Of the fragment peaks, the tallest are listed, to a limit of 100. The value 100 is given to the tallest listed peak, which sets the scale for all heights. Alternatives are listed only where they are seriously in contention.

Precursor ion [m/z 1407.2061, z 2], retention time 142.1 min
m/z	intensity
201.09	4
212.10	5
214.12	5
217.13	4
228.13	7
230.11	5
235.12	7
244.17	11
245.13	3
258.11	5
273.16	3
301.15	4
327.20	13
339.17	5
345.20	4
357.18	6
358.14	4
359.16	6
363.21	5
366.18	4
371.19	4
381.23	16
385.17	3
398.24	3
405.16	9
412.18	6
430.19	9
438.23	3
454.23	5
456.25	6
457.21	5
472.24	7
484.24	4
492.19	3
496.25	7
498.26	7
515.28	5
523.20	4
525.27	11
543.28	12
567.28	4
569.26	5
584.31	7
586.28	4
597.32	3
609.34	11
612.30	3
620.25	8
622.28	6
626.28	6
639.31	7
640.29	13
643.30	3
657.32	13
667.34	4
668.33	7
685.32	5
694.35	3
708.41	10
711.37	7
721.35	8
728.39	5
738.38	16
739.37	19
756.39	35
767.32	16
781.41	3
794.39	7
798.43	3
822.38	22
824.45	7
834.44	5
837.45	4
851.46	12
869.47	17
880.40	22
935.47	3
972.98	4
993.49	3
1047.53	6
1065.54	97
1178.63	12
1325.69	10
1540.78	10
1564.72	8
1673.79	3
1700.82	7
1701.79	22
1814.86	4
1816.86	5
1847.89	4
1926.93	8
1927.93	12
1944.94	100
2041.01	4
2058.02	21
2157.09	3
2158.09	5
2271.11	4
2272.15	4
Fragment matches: 201.09 = int. AE; 212.10 = b3-H2O; 214.12 = int. NV; 217.13 = int. PF-CO; 228.13 = int. LN; 230.11 = b3; 235.12 = int. HP; 244.17 = y2; 245.13 = int. PF; 258.11 = int. GAE; 273.16 = a4; 301.15 = b4; 327.20 = int. LNV; 339.17 = int. ELN-H2O; 357.18 = int. ELN; 358.14 = int. PME; 359.16 = int. TGAE; 363.21 = y3-H2O; 366.18 = int. IDH; 371.19 = int. GAEL; 381.23 = y3; 405.16 = int. PFC(cam); 412.18 = b5-H2O; 430.19 = b5; 456.25 = int. ELNV; 457.21 = int. PMEV; 492.19 = int. PFC(cam)S; 496.25 = y4; 515.28 = a6; 523.20 = int. FC(cam)SQ; 525.27 = b6-H2O; 543.28 = b6; 609.34 = y5; 620.25 = int. PFC(cam)SQ; 639.31 = b7-H2O; 640.29 = b7-NH3; 657.32 = b7; 685.32 = int. PMEVID; 708.41 = y6; 728.39 = a8; 738.38 = b8-H2O; 739.37 = b8-NH3; 756.39 = b8; 767.32 = int. PFC(cam)SQF; 837.45 = y7; 851.46 = b9-H2O; 869.47 = b9; 972.98 = y16++; 1047.53 = y9-H2O; 1065.54 = y9; 1178.63 = y10; 1325.69 = y11; 1540.78 = y13; 1700.82 = y14; 1847.89 = y15; 1926.93 = y16-H2O; 1927.93 = y16-NH3; 1944.94 = y16; 2041.01 = y17-NH3; 2058.02 = y17; 2157.09 = y18; 2158.09 = y18 iso1
Peptide call: ATGAELNVLPFC(cam)SQFIPMEVIDHPK
Estimated probability: 99%
PTMs: carbamidomethylation on C12
Formula: C127H197N31O37S2
Protein's organism: Dicentrarchus labrax
Precursor neutral mass: 2812.398 Da
Residues the ladder does not order: A1-G3, S13-Q14, P17-M18, P24-K25

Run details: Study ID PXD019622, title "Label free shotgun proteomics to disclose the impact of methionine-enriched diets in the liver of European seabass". Material from Dicentrarchus labrax was analysed. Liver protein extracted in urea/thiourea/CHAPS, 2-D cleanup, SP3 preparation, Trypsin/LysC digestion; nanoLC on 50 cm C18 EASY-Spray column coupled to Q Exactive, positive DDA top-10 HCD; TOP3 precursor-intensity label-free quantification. The sample: material: liver; time: 85 days of feeding. Proteolysis: trypsin. Instrument | Q Exactive.